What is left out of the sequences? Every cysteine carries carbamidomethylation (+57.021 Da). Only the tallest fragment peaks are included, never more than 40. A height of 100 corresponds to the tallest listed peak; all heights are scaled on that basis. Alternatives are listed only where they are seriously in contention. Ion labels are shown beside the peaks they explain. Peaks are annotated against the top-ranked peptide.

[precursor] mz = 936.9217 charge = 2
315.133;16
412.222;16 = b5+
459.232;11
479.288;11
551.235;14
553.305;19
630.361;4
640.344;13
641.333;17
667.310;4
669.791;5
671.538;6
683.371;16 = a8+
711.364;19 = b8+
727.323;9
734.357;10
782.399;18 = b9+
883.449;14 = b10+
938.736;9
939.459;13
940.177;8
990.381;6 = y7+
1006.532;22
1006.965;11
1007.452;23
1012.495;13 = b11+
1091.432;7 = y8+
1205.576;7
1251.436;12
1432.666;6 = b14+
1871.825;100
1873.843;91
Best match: GPVSAEVAATEYEQM[Oxidation]M[Oxidation]K
Estimated probability: 0.90
Precursor error: +0.4 ppm
Cleavages seen: 6 of 16
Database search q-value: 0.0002
Organism: Brucella abortus
Measured neutral mass: 1871.829 Da
Stretches of unproven order: G1-A5, E6-A8, Y12-Q14, M15-K17

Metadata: Sample species: Brucella abortus. Sample details: material: cell lysate; extract: Strep-tag affinity pull-down of MpcA (MagStrep XT beads). Protease for the digest: trypsin. Which instrument? timsTOF Pro.